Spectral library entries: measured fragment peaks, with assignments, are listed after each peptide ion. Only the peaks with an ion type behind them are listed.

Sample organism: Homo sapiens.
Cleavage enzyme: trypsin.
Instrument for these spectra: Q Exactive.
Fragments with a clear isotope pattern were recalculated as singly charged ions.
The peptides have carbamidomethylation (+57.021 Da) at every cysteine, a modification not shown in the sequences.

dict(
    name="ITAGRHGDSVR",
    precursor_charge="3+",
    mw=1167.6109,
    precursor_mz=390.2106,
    mzs=np.array([86.097, 110.071, 112.087, 145.097, 173.092, 175.119, 187.144, 197.128, 215.138, 285.167, 335.667, 361.218, 386.215, 468.742, 533.264, 670.325, 866.425, 883.448, 937.458, 954.485, 1038.510, 1055.533]),
    intensities=np.array([100, 3, 2, 3, 2, 13, 12, 2, 4, 2, 1, 16, 2, 1, 6, 5, 3, 7, 7, 51, 14, 89]),
    ann=["immonium L/I", "immonium H", "immonium R-NH3", "int TA-CO", "int TA", "y1+", "a2+", "b2-H2O+", "b2+", "int AGR", "y6++", "y3+", "int TAGR", "y9-H2O++", "y5+", "y6+", "y8-NH3+", "y8+", "y9-NH3+", "y9+", "y10-NH3+", "y10+"]
)
Conf.: confident, 99%

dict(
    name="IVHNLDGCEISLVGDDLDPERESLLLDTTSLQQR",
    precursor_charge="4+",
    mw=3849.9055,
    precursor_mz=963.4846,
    mzs=np.array([303.177, 431.237, 544.322, 619.795, 631.348, 732.403, 833.444, 909.417, 910.443, 934.993, 948.474, 1038.473, 1039.471, 1061.561, 1151.542, 1172.591, 1192.088, 1220.573, 1238.593, 1885.998, 2229.135, 2401.184, 2500.263, 2677.270]),
    intensities=np.array([5, 11, 9, 13, 32, 21, 39, 5, 5, 6, 54, 15, 17, 29, 9, 9, 11, 64, 5, 87, 12, 100, 48, 19]),
    ann=["y2+", "y3+", "y4+", "b11++", "y5+", "y6+", "y7+", "b8+", "y32++++", "y16-NH3++", "y8+", "b9+", "b9+ iso1", "y9+", "b10+", "y20++", "y21-H2O++", "b11-H2O+", "b11+", "y16+", "y19+", "y21+", "y22+", "b24+"]
)
Conf.: confident, 99%

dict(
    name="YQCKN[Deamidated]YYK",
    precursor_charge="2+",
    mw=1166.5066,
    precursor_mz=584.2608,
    mzs=np.array([84.045, 84.081, 101.071, 129.102, 130.086, 133.043, 136.075, 147.113, 251.102, 275.102, 279.097, 289.132, 292.129, 310.175, 404.158, 473.239, 567.226, 588.265, 678.250, 695.280, 716.360, 876.390, 987.426, 1167.517]),
    intensities=np.array([3, 25, 2, 28, 17, 5, 100, 28, 3, 6, 2, 8, 12, 15, 3, 14, 6, 14, 1, 2, 3, 14, 15, 8]),
    ann=["immonium Q-NH3", "immonium K-NH3", "immonium Q", "y1-H2O+", "y1-NH3+", "immonium C(cam)", "immonium Y", "y1+", "int N[Deamidated]Y-CO", "b2-NH3+", "int N[Deamidated]Y", "int CK", "b2+", "y2+", "int CKN[Deamidated]", "y3+", "int CKN[Deamidated]Y", "y4+", "b5-NH3+", "b5+", "y5+", "y6+", "y7-NH3+", "p+"]
)
Conf.: confident, 99%

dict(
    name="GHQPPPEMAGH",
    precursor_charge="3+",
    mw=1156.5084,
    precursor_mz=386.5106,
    mzs=np.array([84.045, 101.071, 102.055, 104.053, 110.071, 156.076, 195.088, 213.098, 284.134, 323.146, 403.173, 415.178, 420.198]),
    intensities=np.array([54, 18, 42, 20, 95, 100, 36, 58, 32, 52, 19, 22, 70]),
    ann=["immonium E-H2O", "immonium Q", "immonium E", "immonium M", "immonium H", "y1+", "b2+", "y2+", "y3+", "b3+", "b4-NH3+", "y4+", "b4+"]
)
Conf.: confident, 99%